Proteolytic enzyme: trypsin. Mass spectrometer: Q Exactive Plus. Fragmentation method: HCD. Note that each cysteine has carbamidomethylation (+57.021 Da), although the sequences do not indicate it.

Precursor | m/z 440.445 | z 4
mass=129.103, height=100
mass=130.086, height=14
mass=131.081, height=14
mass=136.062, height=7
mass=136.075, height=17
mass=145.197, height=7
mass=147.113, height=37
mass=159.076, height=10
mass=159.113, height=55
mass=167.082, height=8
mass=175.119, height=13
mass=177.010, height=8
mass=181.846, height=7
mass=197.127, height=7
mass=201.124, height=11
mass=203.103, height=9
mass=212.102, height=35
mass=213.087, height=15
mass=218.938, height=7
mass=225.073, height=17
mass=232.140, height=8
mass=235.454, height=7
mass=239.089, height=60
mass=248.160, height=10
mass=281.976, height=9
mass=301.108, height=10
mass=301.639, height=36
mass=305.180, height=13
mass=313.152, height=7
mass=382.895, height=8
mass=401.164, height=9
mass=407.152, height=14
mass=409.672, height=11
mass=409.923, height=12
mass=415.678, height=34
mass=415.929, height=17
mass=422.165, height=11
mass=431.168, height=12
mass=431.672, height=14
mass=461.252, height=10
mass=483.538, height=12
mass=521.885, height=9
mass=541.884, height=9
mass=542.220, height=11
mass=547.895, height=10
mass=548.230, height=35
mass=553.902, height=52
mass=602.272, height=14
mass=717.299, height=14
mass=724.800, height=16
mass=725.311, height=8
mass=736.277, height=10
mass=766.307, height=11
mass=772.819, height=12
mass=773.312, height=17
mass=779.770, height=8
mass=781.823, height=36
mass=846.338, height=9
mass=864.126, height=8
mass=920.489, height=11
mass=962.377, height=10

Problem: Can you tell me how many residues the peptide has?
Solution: 15 amino acid residues.

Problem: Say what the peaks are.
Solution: 129.103 (y1-H2O), 130.086 (y1-NH3), 147.113 (y1), 197.127 (b2), 248.160 (y2), 301.639 (y5²⁺), 305.180 (y3), 313.152 (int PNT), 415.678 (y14⁴⁺), 415.929 (y14⁴⁺ 13C), 483.538 (y12³⁺), 553.902 (y14³⁺), 602.272 (y5), 717.299 (y6), 724.800 (y12²⁺), 772.819 (y13-H2O²⁺), 773.312 (y13-NH3²⁺), 781.823 (y13²⁺), 846.338 (y7)

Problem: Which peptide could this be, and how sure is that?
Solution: VPNTEKEDEDCHGTK
Reliability: near certain, 99%
Could also be: none close